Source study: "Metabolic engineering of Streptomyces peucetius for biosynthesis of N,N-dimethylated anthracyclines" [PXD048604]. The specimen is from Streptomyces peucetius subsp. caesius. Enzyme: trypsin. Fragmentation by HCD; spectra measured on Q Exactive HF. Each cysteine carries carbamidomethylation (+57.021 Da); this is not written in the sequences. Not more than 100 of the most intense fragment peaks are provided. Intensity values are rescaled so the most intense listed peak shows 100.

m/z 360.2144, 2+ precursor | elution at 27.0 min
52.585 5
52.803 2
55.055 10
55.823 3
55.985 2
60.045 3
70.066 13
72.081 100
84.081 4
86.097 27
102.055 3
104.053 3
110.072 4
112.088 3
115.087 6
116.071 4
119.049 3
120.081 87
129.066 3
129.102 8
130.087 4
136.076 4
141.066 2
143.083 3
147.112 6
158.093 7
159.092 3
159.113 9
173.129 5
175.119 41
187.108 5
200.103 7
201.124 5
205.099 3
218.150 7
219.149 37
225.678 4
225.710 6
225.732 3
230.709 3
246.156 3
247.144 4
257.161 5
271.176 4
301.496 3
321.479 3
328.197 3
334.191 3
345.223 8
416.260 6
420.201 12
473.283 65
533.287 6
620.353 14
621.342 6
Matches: {"VFGAAVR": "near certain, 99%"}
Molecular formula: C33H54N10O8
Monoisotopic mass: 718.4126 Da
Backbone bonds with an ion: 5 of 6
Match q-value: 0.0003
Protein's organism: Streptomyces peucetius
Precursor neutral mass: 718.414 Da
Annotated peaks: {"y1": 175.119, "y3": 345.223, "y4": 416.260, "y5": 473.283, "y6": 620.353, "b2": 247.144, "y1-NH3": 158.093, "y2-NH3": 257.161, "y3-NH3": 328.197, "a2": 219.149, "int(AA-CO)": 115.087, "int(GA)": 129.066, "int(AA)": 143.083, "int(GAA)": 200.103, "int(FG)": 205.099, "imm(V)": 72.081, "imm(R-NH3)": 112.088, "imm(F)": 120.081}